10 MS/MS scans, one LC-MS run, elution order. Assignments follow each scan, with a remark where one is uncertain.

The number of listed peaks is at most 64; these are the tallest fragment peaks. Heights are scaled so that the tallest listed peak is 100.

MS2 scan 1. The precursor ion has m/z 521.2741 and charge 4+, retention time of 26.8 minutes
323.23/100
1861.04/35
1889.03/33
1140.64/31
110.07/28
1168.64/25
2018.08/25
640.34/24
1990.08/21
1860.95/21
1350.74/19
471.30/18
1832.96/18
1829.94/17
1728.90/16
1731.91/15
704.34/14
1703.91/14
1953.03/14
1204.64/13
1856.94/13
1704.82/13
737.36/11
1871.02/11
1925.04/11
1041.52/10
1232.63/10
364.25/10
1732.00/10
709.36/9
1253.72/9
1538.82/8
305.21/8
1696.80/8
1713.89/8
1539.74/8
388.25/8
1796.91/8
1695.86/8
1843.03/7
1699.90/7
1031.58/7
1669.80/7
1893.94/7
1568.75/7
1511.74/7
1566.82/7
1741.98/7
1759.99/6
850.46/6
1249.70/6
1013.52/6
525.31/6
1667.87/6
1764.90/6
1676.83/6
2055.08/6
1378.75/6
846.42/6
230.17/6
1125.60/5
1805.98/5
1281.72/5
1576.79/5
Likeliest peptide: not identified
Measured neutral mass: 2081.067 Da

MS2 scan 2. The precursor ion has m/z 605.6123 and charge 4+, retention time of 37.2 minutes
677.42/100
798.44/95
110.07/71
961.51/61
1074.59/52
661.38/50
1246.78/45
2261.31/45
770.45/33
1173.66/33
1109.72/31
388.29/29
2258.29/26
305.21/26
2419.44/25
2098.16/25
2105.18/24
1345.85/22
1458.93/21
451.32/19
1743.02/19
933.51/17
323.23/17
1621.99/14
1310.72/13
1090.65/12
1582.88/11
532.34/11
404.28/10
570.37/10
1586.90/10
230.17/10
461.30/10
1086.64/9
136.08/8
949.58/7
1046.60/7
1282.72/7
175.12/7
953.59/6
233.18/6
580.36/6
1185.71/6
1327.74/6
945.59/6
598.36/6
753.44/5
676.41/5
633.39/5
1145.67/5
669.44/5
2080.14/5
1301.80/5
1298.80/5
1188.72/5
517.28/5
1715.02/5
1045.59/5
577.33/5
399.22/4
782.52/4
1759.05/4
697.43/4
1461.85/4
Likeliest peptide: [TMTpro]-VQEHYLVHK[TMTpro]PEK[TMTpro] (99%)
Measured neutral mass: 2418.420 Da
Fragment annotation: 110.07 immonium H; 136.08 immonium Y; 305.21 whole tag; 404.28 b(1); 451.32 y(1); 532.34 b(2); 570.37 internal-HK[TMTpro]; 580.36 y(2); 633.39 a(3); 661.38 b(3); 669.44 internal-VHK[TMTpro]; 677.42 y(3); 770.45 a(4); 782.52 internal-LVHK[TMTpro]; 798.44 b(4); 933.51 a(5); 961.51 b(5); 1046.60 a(6); 1074.59 b(6); 1109.72 y(4); 1145.67 a(7); 1173.66 b(7); 1246.78 y(5); 1282.72 a(8); 1310.72 b(8); 1345.85 y(6); 1458.93 y(7); 1621.99 y(8); 1715.02 a(9); 1743.02 b(9); 1759.05 y(9); 2419.44 precursor

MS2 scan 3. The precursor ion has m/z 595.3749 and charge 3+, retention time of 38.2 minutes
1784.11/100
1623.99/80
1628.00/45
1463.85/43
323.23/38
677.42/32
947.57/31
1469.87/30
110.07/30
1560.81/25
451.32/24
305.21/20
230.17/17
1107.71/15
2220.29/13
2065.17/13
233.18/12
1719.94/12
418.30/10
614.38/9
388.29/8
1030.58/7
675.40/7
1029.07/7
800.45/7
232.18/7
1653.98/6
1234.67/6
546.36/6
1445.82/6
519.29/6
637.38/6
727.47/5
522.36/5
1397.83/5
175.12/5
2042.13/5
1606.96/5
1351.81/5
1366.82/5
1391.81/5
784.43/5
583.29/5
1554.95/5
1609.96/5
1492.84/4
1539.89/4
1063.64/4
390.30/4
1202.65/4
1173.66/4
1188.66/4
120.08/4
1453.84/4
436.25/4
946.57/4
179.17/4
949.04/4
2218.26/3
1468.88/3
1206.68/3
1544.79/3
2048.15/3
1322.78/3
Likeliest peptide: [TMTpro]-LQEK[TMTpro]PEK[TMTpro] (90%)
From protein: Interferon-induced protein with tetratricopeptide repeats 3 (Ifit3, A0ABK0M1M6); Location: 237-243; Measured neutral mass: 1783.103 Da
Fragment annotation: 305.21 whole tag; 390.30 a(1); 418.30 b(1); 451.32 y(1); 546.36 b(2); 675.40 b(3); 677.42 y(3); 1107.71 b(4); 1366.82 y(6); 1784.11 precursor

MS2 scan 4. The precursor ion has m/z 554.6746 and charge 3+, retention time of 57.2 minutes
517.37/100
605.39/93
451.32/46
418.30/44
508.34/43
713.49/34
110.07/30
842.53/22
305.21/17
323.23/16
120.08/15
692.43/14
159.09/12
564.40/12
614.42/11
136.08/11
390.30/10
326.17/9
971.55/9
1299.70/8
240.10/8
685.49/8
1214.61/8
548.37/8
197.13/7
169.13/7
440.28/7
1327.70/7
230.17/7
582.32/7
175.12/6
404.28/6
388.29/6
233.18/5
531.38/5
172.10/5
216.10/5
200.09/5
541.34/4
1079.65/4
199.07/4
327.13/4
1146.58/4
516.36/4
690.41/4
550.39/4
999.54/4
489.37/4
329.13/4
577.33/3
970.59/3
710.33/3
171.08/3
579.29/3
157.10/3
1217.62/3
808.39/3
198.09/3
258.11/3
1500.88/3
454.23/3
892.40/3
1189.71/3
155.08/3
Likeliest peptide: [TMTpro]-IVPVEQSPGK[TMTpro] (99%)
From protein: Consortin, connexin sorting protein (Cnst, A0A8I5ZKG8); Location: 350-359; Measured neutral mass: 1661.002 Da
Fragment annotation: 155.08 internal-PG; 169.13 internal-VP-CO; 197.13 internal-VP; 198.09 internal-QS-H2O; 216.10 internal-QS; 240.10 internal-EQ-H2O; 258.11 internal-EQ; 305.21 whole tag; 326.17 internal-PVE; 390.30 a(1); 418.30 b(1); 451.32 y(1); 454.23 internal-PVEQ; 489.37 a(2); 508.34 y(2); 517.37 b(2); 605.39 y(3); 614.42 b(3); 685.49 a(4); 692.43 y(4); 713.49 b(4); 842.53 b(5); 970.59 b(6)

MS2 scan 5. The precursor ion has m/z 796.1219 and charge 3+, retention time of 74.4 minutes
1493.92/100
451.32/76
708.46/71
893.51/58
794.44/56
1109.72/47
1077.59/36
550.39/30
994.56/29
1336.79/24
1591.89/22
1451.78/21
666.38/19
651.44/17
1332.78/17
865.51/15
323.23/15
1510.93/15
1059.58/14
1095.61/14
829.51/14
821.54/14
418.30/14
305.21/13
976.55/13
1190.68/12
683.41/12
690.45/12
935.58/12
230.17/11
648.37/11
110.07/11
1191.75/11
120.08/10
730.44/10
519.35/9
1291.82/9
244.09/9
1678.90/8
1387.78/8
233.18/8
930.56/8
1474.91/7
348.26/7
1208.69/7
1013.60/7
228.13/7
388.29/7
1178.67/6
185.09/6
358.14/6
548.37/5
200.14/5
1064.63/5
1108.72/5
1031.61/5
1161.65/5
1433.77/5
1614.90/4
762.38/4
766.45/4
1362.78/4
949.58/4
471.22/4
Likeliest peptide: [TMTpro]-LTM[Oxidation]QVTTLNENLGTVK[TMTpro] (99%)
From protein: Early endosome antigen 1 (Eea1, A0A8I6AIN6); Location: 1386-1401; Measured neutral mass: 2385.344 Da
Fragment annotation: 200.14 internal-QV-CO; 228.13 internal-QV; 244.09 internal-NE; 305.21 whole tag; 358.14 internal-NEN; 418.30 b(1); 451.32 y(1); 471.22 internal-LNEN; 519.35 b(2); 550.39 y(2); 648.37 b(3)-H2O; 651.44 y(3); 666.38 b(3); 690.45 y(4)-H2O; 708.46 y(4); 730.44 b(4)-CH4SO; 766.45 a(4); 794.44 b(4); 821.54 y(5); 829.51 b(5)-CH4SO; 865.51 a(5); 893.51 b(5); 930.56 b(6)-CH4SO; 935.58 y(6); 976.55 b(6)-H2O; 994.56 b(6); 1031.61 b(7)-CH4SO; 1064.63 y(7); 1077.59 b(7)-H2O; 1095.61 b(7); 1161.65 y(8)-NH3; 1178.67 y(8); 1190.68 b(8)-H2O; 1208.69 b(8); 1387.78 b(10)-CH4SO; 1433.77 b(10)-H2O; 1451.78 b(10); 1614.90 b(12)-CH4SO; 1678.90 b(12)

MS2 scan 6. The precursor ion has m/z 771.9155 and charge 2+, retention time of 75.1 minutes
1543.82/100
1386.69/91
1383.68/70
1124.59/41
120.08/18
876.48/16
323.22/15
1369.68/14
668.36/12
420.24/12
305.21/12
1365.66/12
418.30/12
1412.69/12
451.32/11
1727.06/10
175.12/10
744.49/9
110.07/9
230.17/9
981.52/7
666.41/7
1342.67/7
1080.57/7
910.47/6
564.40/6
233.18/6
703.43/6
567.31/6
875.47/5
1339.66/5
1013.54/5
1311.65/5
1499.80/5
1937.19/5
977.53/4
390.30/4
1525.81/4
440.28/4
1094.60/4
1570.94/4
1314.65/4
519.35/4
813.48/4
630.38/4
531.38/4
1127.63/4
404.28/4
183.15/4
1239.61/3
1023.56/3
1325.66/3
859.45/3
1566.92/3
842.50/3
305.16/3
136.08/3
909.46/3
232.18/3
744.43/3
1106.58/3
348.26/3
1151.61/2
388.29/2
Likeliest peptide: [TMTpro]-DFTPSGIAGAFR (90%)
Measured neutral mass: 1541.816 Da
Fragment annotation: 120.08 immonium F; 175.12 y(1); 305.16 y(2)-NH3; 305.21 whole tag; 420.24 b(1); 567.31 b(2); 668.36 b(3); 875.47 y(9); 909.46 b(6)

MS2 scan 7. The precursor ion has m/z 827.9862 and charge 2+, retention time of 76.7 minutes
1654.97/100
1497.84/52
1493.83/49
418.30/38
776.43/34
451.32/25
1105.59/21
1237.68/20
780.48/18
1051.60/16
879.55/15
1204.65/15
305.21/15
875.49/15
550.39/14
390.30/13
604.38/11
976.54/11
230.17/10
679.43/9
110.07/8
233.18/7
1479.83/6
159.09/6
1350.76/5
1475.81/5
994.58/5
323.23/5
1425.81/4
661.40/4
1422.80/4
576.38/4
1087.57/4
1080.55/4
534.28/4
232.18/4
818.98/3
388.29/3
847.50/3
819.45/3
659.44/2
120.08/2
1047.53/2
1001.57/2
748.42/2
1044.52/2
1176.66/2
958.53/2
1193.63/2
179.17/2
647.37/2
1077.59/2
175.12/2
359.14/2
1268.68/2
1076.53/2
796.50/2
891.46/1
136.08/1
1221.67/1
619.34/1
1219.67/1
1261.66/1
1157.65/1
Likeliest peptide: [TMTpro]-LWGDVTEVK[TMTpro] (99%)
Measured neutral mass: 1653.958 Da
Fragment annotation: 159.09 immonium W; 305.21 whole tag; 359.14 internal-WGD; 390.30 a(1); 418.30 b(1); 451.32 y(1); 550.39 y(2); 576.38 a(2); 604.38 b(2); 619.34 y(8)^2; 661.40 b(3); 679.43 y(3); 776.43 b(4); 780.48 y(4); 818.98 precursor-H2O^2; 847.50 a(5); 875.49 b(5); 879.55 y(5); 958.53 b(6)-H2O; 976.54 b(6); 994.58 y(6); 1051.60 y(7); 1077.59 a(7); 1087.57 b(7)-H2O; 1105.59 b(7); 1176.66 a(8); 1204.65 b(8); 1219.67 y(8)-H2O; 1237.68 y(8); 1654.97 precursor

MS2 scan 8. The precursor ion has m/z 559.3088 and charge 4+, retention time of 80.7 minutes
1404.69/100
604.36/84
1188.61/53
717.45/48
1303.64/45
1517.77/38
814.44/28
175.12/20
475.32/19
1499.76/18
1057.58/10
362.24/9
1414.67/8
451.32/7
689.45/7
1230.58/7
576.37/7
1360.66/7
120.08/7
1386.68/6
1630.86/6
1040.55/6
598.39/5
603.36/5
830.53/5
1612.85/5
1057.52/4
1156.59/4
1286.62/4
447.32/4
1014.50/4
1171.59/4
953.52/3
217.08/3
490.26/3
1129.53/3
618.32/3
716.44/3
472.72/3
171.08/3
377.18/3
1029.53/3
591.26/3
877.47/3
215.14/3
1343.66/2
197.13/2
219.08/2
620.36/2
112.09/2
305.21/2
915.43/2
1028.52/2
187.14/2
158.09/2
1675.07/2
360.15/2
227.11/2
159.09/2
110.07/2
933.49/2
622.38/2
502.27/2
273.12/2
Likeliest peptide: [TMTpro]-GLEILTDMSRPVQLSDR (99%)
From protein: T-complex protein 1 subunit delta (Cct4, Q7TPB1); Location: 144-160; Measured neutral mass: 2233.206 Da
Fragment annotation: 112.09 immonium R-NH3; 158.09 y(1)-NH3; 175.12 y(1); 187.14 internal-LT-CO; 197.13 internal-PV; 215.14 internal-LT; 217.08 internal-TD; 219.08 internal-MS; 273.12 y(2)-NH3; 305.21 whole tag; 360.15 y(3)-NH3; 362.24 b(1); 377.18 y(3); 447.32 a(2); 475.32 b(2); 490.26 y(4); 576.37 a(3); 604.36 b(3); 618.32 y(5); 689.45 a(4); 717.45 b(4); 814.44 y(7); 830.53 b(5); 953.52 y(8)-NH3; 1040.55 y(9)-NH3; 1057.58 y(9); 1171.59 y(10)-NH3; 1188.61 y(10); 1286.62 y(11)-NH3; 1303.64 y(11); 1386.68 y(12)-H2O; 1404.69 y(12); 1499.76 y(13)-H2O; 1517.77 y(13); 1612.85 y(14)-H2O; 1630.86 y(14)

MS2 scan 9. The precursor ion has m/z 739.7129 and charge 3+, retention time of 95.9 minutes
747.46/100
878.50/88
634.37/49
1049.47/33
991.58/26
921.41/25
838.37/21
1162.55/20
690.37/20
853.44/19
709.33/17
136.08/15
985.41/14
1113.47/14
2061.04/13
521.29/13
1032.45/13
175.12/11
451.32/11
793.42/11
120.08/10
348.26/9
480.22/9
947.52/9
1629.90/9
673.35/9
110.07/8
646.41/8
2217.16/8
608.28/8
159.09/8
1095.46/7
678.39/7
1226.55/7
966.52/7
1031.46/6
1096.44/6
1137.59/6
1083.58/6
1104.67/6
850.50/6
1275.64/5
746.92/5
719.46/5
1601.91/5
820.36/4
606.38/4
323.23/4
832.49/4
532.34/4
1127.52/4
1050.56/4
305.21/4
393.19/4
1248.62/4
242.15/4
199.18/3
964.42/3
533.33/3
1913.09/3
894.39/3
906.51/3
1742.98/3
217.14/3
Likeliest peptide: [TMTpro]-SELLMIIQM[Oxidation]ETQSSMR (99%)
Measured neutral mass: 2216.117 Da
Fragment annotation: 175.12 y(1); 242.15 internal-IQ; 305.21 whole tag; 393.19 y(3); 480.22 y(4); 521.29 b(2); 606.38 a(3); 608.28 y(5); 634.37 b(3); 709.33 y(6); 719.46 a(4); 747.46 b(4); 820.36 y(7)-H2O; 838.37 y(7); 850.50 a(5); 878.50 b(5); 921.41 y(8)-CH4SO; 985.41 y(8); 991.58 b(6); 1049.47 y(9)-CH4SO; 1095.46 y(9)-H2O; 1096.44 y(9)-NH3; 1104.67 b(7); 1113.47 y(9); 1162.55 y(10)-CH4SO; 1226.55 y(10); 1275.64 y(11)-CH4SO

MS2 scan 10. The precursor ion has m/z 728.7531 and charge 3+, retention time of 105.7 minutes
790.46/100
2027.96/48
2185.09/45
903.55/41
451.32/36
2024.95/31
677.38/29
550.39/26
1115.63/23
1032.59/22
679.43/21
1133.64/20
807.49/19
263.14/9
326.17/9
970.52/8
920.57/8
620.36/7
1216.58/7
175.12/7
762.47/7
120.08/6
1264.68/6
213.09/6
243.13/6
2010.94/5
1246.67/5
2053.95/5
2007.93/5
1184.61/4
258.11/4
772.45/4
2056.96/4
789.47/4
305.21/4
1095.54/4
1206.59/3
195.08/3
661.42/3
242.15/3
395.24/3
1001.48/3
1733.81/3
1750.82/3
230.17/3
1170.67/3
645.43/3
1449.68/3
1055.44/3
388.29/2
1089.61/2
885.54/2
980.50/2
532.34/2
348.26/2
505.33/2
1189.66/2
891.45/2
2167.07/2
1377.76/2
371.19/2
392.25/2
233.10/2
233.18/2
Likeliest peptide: [TMTpro]-SLDGLLETMIQEVK[TMTpro] (99%)
From protein: 25-hydroxycholesterol 7-alpha-hydroxylase (Cyp7b1, Q63688); Location: 54-67; Measured neutral mass: 2183.237 Da
Fragment annotation: 233.10 internal-TM; 242.15 internal-IQ; 243.13 internal-LE; 258.11 internal-QE; 305.21 whole tag; 371.19 internal-IQE; 392.25 b(1); 395.24 y(4)-H2O^2; 451.32 y(1); 505.33 b(2); 550.39 y(2); 620.36 b(3); 661.42 y(3)-H2O; 677.38 b(4); 679.43 y(3); 762.47 a(5); 772.45 b(5)-H2O; 789.47 y(4)-H2O; 790.46 b(5); 807.49 y(4); 885.54 b(6)-H2O; 903.55 b(6); 920.57 y(5); 1032.59 b(7); 1115.63 b(8)-H2O; 1133.64 b(8); 1246.67 b(9)-H2O; 1264.68 b(9); 1377.76 b(10)

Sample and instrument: This sample is of Rattus norvegicus origin. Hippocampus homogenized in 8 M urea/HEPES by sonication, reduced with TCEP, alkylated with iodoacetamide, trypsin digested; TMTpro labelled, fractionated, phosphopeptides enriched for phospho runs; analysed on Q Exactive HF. The proteins had been digested by trypsin. The mass spectrometer used for acquisition was Q Exactive HF.